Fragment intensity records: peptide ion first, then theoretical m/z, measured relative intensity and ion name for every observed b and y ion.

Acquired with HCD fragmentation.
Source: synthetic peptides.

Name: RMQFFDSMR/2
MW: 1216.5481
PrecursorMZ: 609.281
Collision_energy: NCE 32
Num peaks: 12
175.1190 65 y1
393.1915 100 y3
416.2075 8 b3
563.2759 9 b4
655.2868 4 y5
710.3443 10 b5
802.3552 8 y6
825.3712 93 b6
912.4033 27 b7
930.4138 10 y7
1043.4437 17 b8
1061.4543 24 y8

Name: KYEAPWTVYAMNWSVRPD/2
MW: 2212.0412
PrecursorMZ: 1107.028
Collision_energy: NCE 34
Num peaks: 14
231.0975 15 y2
292.1656 21 b2
387.1987 23 y3
421.2082 36 b3
492.2453 87 b4
573.2991 21 y5
873.4213 28 y7
975.4935 15 b8
1004.4619 45 y8
1075.4989 69 y9
1238.5623 100 y10
1337.6307 43 y11
1438.6783 31 y12
1721.8104 13 y14

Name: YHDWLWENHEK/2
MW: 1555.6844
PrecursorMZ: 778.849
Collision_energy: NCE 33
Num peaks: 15
147.1128 15 y1
276.1554 10 y2
301.1295 100 b2
413.2143 16 y3
416.1565 52 b3
527.2573 20 y4
602.2358 13 b4
656.2998 9 y5
697.3178 37 y10++
715.3198 17 b5
842.3792 36 y6
955.4632 25 y7
1141.5425 19 y8
1144.4846 9 b8
1256.5695 35 y9

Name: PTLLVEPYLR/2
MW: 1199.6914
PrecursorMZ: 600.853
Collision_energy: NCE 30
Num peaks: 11
175.1190 18 y1
199.1077 65 b2
312.1918 51 b3
425.2758 35 b4
524.3442 10 b5
548.3191 55 y4
677.3617 60 y5
776.4301 100 y6
889.5142 80 y7
1002.5983 71 y8
1103.6459 31 y9

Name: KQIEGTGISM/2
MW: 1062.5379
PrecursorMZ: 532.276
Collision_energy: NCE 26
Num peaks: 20
150.0583 39 y1
237.0903 100 y2
257.1608 1 b2
329.1819 2 b6++
350.1744 2 y3
357.6927 2 b7++
370.2449 6 b3
407.1959 2 y4
414.2347 2 b8++
457.7507 14 b9++
499.2875 6 b4
508.2436 1 y5
556.3090 1 b5
565.2650 3 y6
657.3566 6 b6
694.3076 3 y7
714.3781 25 b7
807.3917 2 y8
827.4622 88 b8
914.4942 25 b9

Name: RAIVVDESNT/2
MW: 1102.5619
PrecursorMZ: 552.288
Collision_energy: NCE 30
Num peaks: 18
120.0655 40 y1
228.1455 2 b2
234.1084 24 y2
270.1868 3 b5++
321.1405 6 y3
327.7003 4 b6++
341.2296 20 b3
392.2216 7 b7++
435.7376 6 b8++
440.2980 57 b4
450.1831 2 y4
492.7591 3 b9++
539.3664 94 b5
565.2100 1 y5
654.3933 87 b6
783.4359 100 b7
870.4680 98 b8
984.5109 37 b9

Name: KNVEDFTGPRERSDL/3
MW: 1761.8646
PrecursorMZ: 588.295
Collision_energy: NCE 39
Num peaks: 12
132.1019 46 y1
436.7329 5 y7++
465.2436 11 y8++
490.2620 11 y4
515.7675 8 y9++
586.2831 6 b5
589.3016 100 y10++
619.3046 5 y5
646.8151 33 y11++
711.3364 42 y12++
760.8706 65 y13++
817.8921 94 y14++

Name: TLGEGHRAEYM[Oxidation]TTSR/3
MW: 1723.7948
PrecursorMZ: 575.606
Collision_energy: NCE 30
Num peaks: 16
175.1190 1 y1
215.1390 11 b2
272.1605 3 b3
363.1987 1 y3
464.2463 1 y4
476.2358 1 b9++
557.7675 1 b10++
565.7666 3 y9++
611.2817 1 y5
634.2960 3 y10++
662.8068 16 y11++
727.3281 6 y12++
755.8388 100 y13++
774.3451 1 y6
812.3808 5 y14++
903.3876 1 y7

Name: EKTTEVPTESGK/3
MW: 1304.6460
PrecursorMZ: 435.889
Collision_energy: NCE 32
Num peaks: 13
147.1128 20 y1
204.1343 11 y2
258.1448 11 b2
291.1663 35 y3
309.6583 71 y6++
359.1925 5 b3
420.2089 21 y4
460.2402 4 b4
508.2508 1 b9++
521.2566 48 y5
589.2828 27 b5
618.3093 100 y6
688.3512 5 b6